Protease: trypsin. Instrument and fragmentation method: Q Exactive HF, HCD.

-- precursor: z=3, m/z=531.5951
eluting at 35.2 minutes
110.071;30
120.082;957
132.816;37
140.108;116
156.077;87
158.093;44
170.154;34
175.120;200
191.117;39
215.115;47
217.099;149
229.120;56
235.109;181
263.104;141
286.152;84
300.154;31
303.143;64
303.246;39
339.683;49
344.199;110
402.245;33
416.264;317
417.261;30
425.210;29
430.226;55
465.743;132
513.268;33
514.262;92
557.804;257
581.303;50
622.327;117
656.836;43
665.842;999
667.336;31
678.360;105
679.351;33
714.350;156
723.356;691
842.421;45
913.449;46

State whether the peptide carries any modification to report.
Affirmative: propionylation on K5.

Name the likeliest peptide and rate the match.
FDSEK[+56.0262]AGDREVQR (prob. 90%)

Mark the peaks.
175.12 is y1 +R; 402.25 is y3 +VQ; 344.20 is y5 2+ +RE; 430.23 is y7 2+ +GD; 465.74 is y8 2+ +A; 557.80 is y9 2+ +K[+56.0262]; 622.33 is y10 2+ +E; 665.84 is y11 2+ +S; 723.36 is y12 2+ +D; 263.10 is b2 +FD; 158.09 is y1-NH3; 286.15 is y2-NH3; 514.26 is y4-NH3; 842.42 is y7-NH3; 913.45 is y8-NH3; 656.84 is y11-H2O 2+; 714.35 is y12-H2O 2+; 235.11 is a2; 229.12 is internal EV; 120.08 is imm(F)

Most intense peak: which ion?
m/z 665.842 is y11 2+: the last 11 residues (SEKAGDREVQR), charge 2+.